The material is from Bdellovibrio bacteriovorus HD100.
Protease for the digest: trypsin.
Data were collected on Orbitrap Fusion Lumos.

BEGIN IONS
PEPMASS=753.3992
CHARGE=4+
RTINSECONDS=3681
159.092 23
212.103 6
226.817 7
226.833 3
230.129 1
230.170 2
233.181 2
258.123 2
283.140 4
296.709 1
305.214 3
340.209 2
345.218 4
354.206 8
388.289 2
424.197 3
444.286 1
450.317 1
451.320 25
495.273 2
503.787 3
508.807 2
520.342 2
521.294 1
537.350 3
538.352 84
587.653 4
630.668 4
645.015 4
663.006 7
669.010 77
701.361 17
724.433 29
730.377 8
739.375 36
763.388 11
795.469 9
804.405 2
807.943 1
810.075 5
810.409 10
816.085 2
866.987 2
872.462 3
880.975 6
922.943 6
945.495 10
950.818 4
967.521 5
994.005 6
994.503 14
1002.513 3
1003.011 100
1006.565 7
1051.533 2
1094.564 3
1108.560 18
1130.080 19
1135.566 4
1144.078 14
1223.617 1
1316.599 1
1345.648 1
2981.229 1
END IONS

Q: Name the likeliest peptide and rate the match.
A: [+304.2071]-IRDVVETTRGEAEEDPNAWSK[+304.2071] (confident, 99%)

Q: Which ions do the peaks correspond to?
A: b(15)^2 = 1003.011 | y(2) = 538.352 | b(15)^3 = 669.010 | b(17)^3 = 739.375 | y(3) = 724.433 | y(1) = 451.320 | immonium W = 159.092 | b(17)^2 = 1108.560 | b(16)^3 = 701.361 | b(18)^2 = 1144.078 | b(15)-17^2 = 994.503 | b(14)^2 = 945.495 | y(4) = 795.469 | y(3)-17^2 = 354.206 | y(6) = 1006.565 | int PN = 212.103 | b(13)^2 = 880.975 | b(15)-18^2 = 994.005 | b(3)^2 = 345.218 | b(14)^3 = 630.668 | b(13)^3 = 587.653 | b(18)-17^2 = 1135.566 | int PNA = 283.140 | b(13)-17^2 = 872.462 | y(6)^2 = 503.787 | whole tag = 305.214 | b(16)^2 = 1051.533 | b(6)^2 = 508.807 | int AW = 258.123 | y(2)-18 = 520.342 | y(6)-17^2 = 495.273 | b(12)-17^2 = 807.943 | int AW-28 = 230.129 | b(5)^2 = 444.286

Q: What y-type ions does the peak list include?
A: y1, y2, y3, y4 and y6.

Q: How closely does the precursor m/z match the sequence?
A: +0.8 ppm, based on a calculated m/z of 753.3986.